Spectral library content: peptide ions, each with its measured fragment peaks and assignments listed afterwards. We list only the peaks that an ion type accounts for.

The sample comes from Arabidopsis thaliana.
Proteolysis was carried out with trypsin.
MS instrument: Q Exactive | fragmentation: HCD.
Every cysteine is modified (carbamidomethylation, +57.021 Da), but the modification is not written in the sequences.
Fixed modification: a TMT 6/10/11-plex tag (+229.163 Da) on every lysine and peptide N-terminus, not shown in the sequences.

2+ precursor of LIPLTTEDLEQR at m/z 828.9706
* 175.12, Intensität 331 <y1>
* 230.17, Intensität 504 <intact tag>
* 286.15, Intensität 64 <y2-NH3>
* 303.18, Intensität 279 <y2>
* 315.26, Intensität 319 <a1>
* 343.25, Intensität 985 <b1>
* 428.34, Intensität 202 <a2>
* 456.34, Intensität 765 <b2>
* 545.30, Intensität 416 <y4>
* 657.31, Intensität 72 <int(PLTTED)>
* 660.33, Intensität 115 <y5>
* 666.48, Intensität 90 <b4>
* 767.52, Intensität 68 <b5>
* 991.47, Intensität 109 <y8>
* 1104.55, Intensität 142 <y9>
* 1112.64, Intensität 145 <b8>
* 1201.60, Intensität 999 <y10>
* 1314.69, Intensität 146 <y11>
Est. probability: 0.99

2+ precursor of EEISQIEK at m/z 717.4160
* 216.10, Intensität 36 <int(SQ)>
* 230.17, Intensität 999 <intact tag>
* 331.22, Intensität 226 <a1>
* 359.21, Intensität 480 <b1>
* 376.28, Intensität 654 <y1>
* 460.26, Intensität 201 <a2>
* 488.25, Intensität 981 <b2>
* 505.32, Intensität 526 <y2>
* 573.34, Intensität 197 <a3>
* 601.34, Intensität 509 <b3>
* 618.40, Intensität 370 <y3>
* 660.38, Intensität 36 <a4>
* 670.36, Intensität 47 <b4-H2O>
* 688.37, Intensität 319 <b4>
* 708.41, Intensität 340 <precursor-H2O++>
* 708.91, Intensität 436 <precursor-NH3++>
* 728.45, Intensität 36 <y4-H2O>
* 729.44, Intensität 66 <y4-NH3>
* 746.46, Intensität 223 <y4>
* 788.44, Intensität 157 <a5>
* 798.42, Intensität 173 <b5-H2O>
* 816.43, Intensität 681 <b5>
* 833.49, Intensität 842 <y5>
* 901.52, Intensität 86 <a6>
* 929.52, Intensität 476 <b6>
* 946.58, Intensität 390 <y6>
* 1030.56, Intensität 44 <a7>
* 1058.56, Intensität 475 <b7>
* 1075.62, Intensität 354 <y7>
Est. probability: 0.99

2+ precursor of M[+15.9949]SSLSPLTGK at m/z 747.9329
* 230.17, Intensität 208 <intact tag>
* 376.27, Intensität 72 <y1>
* 433.30, Intensität 41 <y2>
* 464.24, Intensität 24 <b2>
* 534.34, Intensität 32 <y3>
* 600.35, Intensität 30 <b4-CH4SO>
* 687.39, Intensität 63 <b5-CH4SO>
* 715.93, Intensität 999 <precursor-CH4SO++>
* 744.48, Intensität 124 <y5>
* 751.38, Intensität 18 <b5>
* 830.42, Intensität 228 <b6-H2O>
* 944.59, Intensität 16 <y7>
* 961.53, Intensität 25 <b7>
* 1031.62, Intensität 32 <y8>
* 1118.66, Intensität 35 <y9>
Est. probability: 0.99

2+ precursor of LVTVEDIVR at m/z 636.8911
* 158.09, Intensität 66 <y1-NH3>
* 175.12, Intensität 559 <y1>
* 185.16, Intensität 28 <int(IV-CO)>
* 201.12, Intensität 40 <int(VT)>
* 213.16, Intensität 26 <int(IV)>
* 229.12, Intensität 25 <int(VE)>
* 230.17, Intensität 483 <intact tag>
* 245.08, Intensität 36 <int(ED)>
* 257.16, Intensität 127 <y2-NH3>
* 274.19, Intensität 58 <y2>
* 315.26, Intensität 200 <a1>
* 343.25, Intensität 396 <b1>
* 344.15, Intensität 29 <int(VED)>
* 370.25, Intensität 29 <y3-NH3>
* 387.27, Intensität 690 <y3>
* 414.33, Intensität 49 <a2>
* 442.32, Intensität 233 <b2>
* 445.19, Intensität 42 <int(TVED)>
* 485.27, Intensität 27 <y4-NH3>
* 502.30, Intensität 163 <y4>
* 525.36, Intensität 39 <b3-H2O>
* 543.37, Intensität 212 <b3>
* 624.43, Intensität 33 <b4-H2O>
* 627.89, Intensität 61 <precursor-H2O++>
* 631.34, Intensität 53 <y5>
* 642.44, Intensität 181 <b4>
* 730.41, Intensität 71 <y6>
* 771.48, Intensität 156 <b5>
* 831.46, Intensität 257 <y7>
* 868.50, Intensität 20 <b6-H2O>
* 886.51, Intensität 999 <b6>
* 930.53, Intensität 367 <y8>
* 971.59, Intensität 28 <a7>
* 999.59, Intensität 206 <b7>
Est. probability: 0.99

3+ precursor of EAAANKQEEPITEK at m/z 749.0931
* 230.17, Intensität 999 <intact tag>
* 331.22, Intensität 117 <a1>
* 359.21, Intensität 190 <b1>
* 376.27, Intensität 608 <y1>
* 430.25, Intensität 192 <b2>
* 501.29, Intensität 144 <b3>
* 505.32, Intensität 123 <y2>
* 522.32, Intensität 190 <b6++>
* 572.33, Intensität 172 <b4>
* 586.35, Intensität 223 <b7++>
* 606.37, Intensität 337 <y3>
* 650.87, Intensität 531 <b8++>
* 715.39, Intensität 795 <b9++>
* 719.45, Intensität 112 <y4>
* 743.09, Intensität 202 <precursor-H2O+++>
* 743.42, Intensität 426 <precursor-NH3+++>
* 763.92, Intensität 138 <b10++>
* 816.50, Intensität 871 <y5>
* 837.48, Intensität 141 <y10++>
* 872.99, Intensität 132 <y11++>
* 908.52, Intensität 167 <y12++>
* 927.53, Intensität 96 <y6-H2O>
* 935.51, Intensität 116 <b13++>
* 944.04, Intensität 302 <y13++>
* 945.54, Intensität 209 <y6>
* 1074.59, Intensität 117 <y7>
Est. probability: 0.99